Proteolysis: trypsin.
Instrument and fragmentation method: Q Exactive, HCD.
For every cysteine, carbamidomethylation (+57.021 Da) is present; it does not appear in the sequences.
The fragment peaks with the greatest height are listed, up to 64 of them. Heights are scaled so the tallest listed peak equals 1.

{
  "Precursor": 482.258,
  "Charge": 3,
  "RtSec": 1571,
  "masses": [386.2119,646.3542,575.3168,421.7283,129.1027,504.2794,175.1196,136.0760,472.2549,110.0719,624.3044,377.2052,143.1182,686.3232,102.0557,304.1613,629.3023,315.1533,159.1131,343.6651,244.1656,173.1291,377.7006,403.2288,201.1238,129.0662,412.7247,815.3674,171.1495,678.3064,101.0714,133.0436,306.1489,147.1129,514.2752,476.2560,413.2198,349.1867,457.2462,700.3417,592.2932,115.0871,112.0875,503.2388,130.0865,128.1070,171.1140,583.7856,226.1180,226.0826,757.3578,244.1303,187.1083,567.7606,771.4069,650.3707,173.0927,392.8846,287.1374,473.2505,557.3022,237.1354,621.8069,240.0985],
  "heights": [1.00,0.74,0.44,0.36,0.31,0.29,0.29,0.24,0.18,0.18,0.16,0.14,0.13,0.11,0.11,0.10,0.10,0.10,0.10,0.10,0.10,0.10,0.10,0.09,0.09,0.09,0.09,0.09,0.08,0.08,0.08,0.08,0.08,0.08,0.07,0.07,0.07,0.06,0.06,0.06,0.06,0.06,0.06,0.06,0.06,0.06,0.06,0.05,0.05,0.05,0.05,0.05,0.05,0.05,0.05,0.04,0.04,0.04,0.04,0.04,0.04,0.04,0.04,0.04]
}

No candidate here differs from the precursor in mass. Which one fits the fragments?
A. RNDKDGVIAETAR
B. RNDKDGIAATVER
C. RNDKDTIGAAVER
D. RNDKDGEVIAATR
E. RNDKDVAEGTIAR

(B)
Ion matches (b and y): 6 for A, 11 for B, 6 for C, 7 for D and 5 for E.

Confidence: confident
Peak identities: 102.0557 is imm E, 112.0875 is imm R-NH3, 175.1196 is y1, 244.1303 is y4-NH3(2+), 287.1374 is y2-NH3, 304.1613 is y2, 306.1489 is b5-H2O(2+), 315.1533 is b5(2+), 343.6651 is b6(2+), 403.2288 is y3, 457.2462 is y9-H2O(2+), 476.2560 is precursor-H2O(3+), 504.2794 is y4, 514.2752 is b4, 557.3022 is y5-H2O, 575.3168 is y5, 629.3023 is b5, 646.3542 is y6, 686.3232 is b6